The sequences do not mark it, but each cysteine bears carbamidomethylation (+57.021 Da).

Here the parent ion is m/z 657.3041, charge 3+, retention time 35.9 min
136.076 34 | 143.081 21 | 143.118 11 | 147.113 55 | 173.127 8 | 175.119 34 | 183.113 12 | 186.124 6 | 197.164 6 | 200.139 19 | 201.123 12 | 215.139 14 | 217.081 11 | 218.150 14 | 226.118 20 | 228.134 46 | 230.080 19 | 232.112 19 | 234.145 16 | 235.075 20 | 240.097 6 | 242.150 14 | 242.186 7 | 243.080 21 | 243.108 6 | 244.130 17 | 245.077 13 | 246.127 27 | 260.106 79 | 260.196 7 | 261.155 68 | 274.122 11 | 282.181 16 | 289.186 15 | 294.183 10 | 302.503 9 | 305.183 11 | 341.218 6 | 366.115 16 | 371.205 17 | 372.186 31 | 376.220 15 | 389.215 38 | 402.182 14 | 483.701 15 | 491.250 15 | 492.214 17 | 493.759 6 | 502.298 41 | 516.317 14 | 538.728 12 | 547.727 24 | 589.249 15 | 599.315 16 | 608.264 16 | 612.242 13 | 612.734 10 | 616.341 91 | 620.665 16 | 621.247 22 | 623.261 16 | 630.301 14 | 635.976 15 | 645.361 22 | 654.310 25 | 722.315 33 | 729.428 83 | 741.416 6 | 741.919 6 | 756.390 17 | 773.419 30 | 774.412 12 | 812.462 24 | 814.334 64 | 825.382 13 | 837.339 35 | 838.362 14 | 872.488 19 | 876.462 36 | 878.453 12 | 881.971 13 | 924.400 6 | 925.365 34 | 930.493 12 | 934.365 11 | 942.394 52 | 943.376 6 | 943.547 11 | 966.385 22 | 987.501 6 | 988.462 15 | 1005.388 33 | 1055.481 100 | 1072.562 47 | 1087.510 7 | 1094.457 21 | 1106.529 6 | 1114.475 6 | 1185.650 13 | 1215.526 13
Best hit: M[+15.9949]SMKEVDEQM[+15.9949]LNIQNK, 0.90; alternatively MSM[+15.9949]KEVDEQM[+15.9949]LNIQNK, 0.05
Modified residues: oxidation on M1 and oxidation on M10
Monoisotopic mass: 1968.8955 Da
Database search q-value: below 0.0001
Precursor neutral mass: 1968.890 Da
Fragment ions, assuming the first:
m/z 147.113: y_1
m/z 235.075: b_2
m/z 244.130: y_2-NH3
m/z 261.155: y_2
m/z 341.218: internal-LNI
m/z 366.115: b_3
m/z 371.205: y_3-H2O
m/z 372.186: y_3-NH3
m/z 389.215: y_3
m/z 483.701: b_8^2+
m/z 502.298: y_4
m/z 538.728: b_9-H2O^2+
m/z 547.727: b_9^2+
m/z 599.315: y_5-NH3
m/z 612.242: b_10-H2O^2+
m/z 612.734: b_10-NH3^2+
m/z 616.341: y_5
m/z 621.247: b_10^2+
m/z 623.261: b_5
m/z 635.976: p-CH4SO^3+
m/z 722.315: b_6
m/z 729.428: y_6
m/z 812.462: y_7-CH4SO
m/z 837.339: b_7
m/z 876.462: y_7
m/z 966.385: b_8
m/z 987.501: y_8-NH3
m/z 1094.457: b_9

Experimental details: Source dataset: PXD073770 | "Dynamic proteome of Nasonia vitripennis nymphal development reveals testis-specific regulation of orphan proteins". Sample from Nasonia vitripennis. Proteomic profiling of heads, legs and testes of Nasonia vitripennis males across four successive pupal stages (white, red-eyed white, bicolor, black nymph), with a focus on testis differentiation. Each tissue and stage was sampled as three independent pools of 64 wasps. Digestion enzyme: trypsin. The instrument was Q Exactive HF.